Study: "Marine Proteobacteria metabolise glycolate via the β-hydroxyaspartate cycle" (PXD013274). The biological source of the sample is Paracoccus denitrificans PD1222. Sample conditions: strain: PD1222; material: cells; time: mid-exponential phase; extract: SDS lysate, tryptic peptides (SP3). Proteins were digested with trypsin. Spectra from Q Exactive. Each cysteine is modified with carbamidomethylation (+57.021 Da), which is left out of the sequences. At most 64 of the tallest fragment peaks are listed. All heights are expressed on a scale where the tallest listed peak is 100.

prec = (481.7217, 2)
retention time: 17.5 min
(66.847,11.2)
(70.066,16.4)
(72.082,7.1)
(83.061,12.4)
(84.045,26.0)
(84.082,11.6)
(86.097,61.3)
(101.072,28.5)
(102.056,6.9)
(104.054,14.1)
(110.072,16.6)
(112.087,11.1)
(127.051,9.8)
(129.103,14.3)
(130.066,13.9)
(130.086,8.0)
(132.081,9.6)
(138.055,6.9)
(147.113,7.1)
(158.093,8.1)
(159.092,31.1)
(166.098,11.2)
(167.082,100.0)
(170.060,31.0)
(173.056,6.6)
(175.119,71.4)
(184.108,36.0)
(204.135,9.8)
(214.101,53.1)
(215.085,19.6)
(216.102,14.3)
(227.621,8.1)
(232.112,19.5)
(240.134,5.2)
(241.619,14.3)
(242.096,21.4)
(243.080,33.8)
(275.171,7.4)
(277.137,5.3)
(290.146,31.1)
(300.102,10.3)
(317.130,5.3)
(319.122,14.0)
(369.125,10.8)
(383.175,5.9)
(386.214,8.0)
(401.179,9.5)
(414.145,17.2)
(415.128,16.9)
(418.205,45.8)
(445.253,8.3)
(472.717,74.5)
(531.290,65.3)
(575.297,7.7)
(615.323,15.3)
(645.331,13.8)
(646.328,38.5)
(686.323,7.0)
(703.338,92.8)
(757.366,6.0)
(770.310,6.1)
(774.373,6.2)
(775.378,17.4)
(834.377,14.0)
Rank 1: QMGDLQDR
Assignment confidence: firm
Mods: none; Monoisotopic mass: 961.4287 Da; Precursor mass error: +0.1 ppm; Matched intensity: 51%; Cleavages seen: 7 of 7
Identified fragments:
(66.847,11.2) ?
(70.066,16.4) ?
(72.082,7.1) ?
(83.061,12.4) ?
(84.045,26.0) Q-NH3 immonium
(84.082,11.6) ?
(86.097,61.3) L/I immonium
(101.072,28.5) a1
(102.056,6.9) ?
(104.054,14.1) M immonium
(110.072,16.6) ?
(112.087,11.1) R-NH3 immonium
(127.051,9.8) ?
(129.103,14.3) ?
(130.066,13.9) ?
(130.086,8.0) ?
(132.081,9.6) ?
(138.055,6.9) ?
(147.113,7.1) ?
(158.093,8.1) y1-NH3
(159.092,31.1) ?
(166.098,11.2) ?
(167.082,100.0) ?
(170.060,31.0) ?
(173.056,6.6) internal-GD
(175.119,71.4) y1
(184.108,36.0) ?
(204.135,9.8) ?
(214.101,53.1) ?
(215.085,19.6) ?
(216.102,14.3) ?
(227.621,8.1) ?
(232.112,19.5) a2
(240.134,5.2) ?
(241.619,14.3) ?
(242.096,21.4) b2-H2O
(243.080,33.8) b2-NH3
(275.171,7.4) ?
(277.137,5.3) ?
(290.146,31.1) y2
(300.102,10.3) b3-NH3
(317.130,5.3) b3
(319.122,14.0) ?
(369.125,10.8) ?
(383.175,5.9) ?
(386.214,8.0) ?
(401.179,9.5) y3-NH3
(414.145,17.2) b4-H2O
(415.128,16.9) b4-NH3
(418.205,45.8) y3
(445.253,8.3) ?
(472.717,74.5) p-H2O 2+
(531.290,65.3) y4
(575.297,7.7) ?
(615.323,15.3) ?
(645.331,13.8) ?
(646.328,38.5) ?
(686.323,7.0) ?
(703.338,92.8) y6
(757.366,6.0) ?
(770.310,6.1) b7-H2O
(774.373,6.2) ?
(775.378,17.4) ?
(834.377,14.0) y7